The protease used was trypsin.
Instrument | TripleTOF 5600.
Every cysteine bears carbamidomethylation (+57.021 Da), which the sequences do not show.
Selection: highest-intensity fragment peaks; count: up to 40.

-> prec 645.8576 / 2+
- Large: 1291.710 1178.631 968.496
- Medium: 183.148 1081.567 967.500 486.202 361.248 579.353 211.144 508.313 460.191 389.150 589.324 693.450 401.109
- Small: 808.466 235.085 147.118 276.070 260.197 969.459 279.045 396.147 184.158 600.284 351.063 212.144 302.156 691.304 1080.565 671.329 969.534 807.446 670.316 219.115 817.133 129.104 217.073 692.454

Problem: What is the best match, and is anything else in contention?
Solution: IPICDIAFTLK (prob. 0.99)

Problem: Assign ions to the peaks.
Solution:
y2 +LK 260.197
y3 +T 361.248
y4 +F 508.313
y5 +A 579.353
y7 +DI 807.446
y8 +C 967.500
y9 +I 1080.565
y10^2 +P 589.324
b2 +IP 211.144
y1-H2O 129.104
a2 183.148

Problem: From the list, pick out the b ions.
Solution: b2.